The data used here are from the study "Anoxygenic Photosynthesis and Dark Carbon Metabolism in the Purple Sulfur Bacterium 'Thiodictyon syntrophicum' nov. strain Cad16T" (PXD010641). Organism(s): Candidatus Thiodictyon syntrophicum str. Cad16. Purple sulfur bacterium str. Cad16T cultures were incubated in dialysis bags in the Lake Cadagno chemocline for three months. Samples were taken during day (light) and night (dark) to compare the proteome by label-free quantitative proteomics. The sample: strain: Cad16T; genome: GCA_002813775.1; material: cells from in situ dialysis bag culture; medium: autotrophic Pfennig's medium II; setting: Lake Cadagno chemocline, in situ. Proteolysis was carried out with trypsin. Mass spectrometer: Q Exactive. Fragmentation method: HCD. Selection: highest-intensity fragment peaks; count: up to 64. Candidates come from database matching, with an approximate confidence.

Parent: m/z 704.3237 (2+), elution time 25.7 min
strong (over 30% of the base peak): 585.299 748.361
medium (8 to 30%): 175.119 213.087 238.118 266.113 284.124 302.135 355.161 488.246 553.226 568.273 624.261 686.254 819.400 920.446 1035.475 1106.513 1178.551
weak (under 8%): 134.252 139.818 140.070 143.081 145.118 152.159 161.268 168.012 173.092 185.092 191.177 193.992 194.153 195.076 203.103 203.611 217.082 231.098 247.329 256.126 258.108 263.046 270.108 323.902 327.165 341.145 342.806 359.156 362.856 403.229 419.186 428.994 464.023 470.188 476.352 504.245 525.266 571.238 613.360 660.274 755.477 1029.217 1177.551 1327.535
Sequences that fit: {"ETAADTAYPPSER": 0.99}
Modifications: none
Molecular formula: C59H90N16O24
Theoretical neutral mass: 1406.6314 Da
Bond coverage: 9 of 12
Protein match: Uncharacterized protein (THSYN_15395, A0A2K8U9C6)
Order not shown by the fragments: E1-T2, P10-E12
Assignments:
143.081: internal AA
173.092: internal TA
175.119: y1+
185.092: internal PS
203.103: a2+
213.087: b2-H2O+
217.082: internal DT
231.098: b2+
258.108: internal AAD
284.124: b3-H2O+
302.135: b3+
355.161: b4-H2O+
359.156: internal TAAD
470.188: b5-H2O+
488.246: y4+
568.273: y5-NH3+
571.238: b6-H2O+
585.299: y5+
748.361: y6+
819.400: y7+
920.446: y8+
1035.475: y9+
1106.513: y10+
1177.551: y11+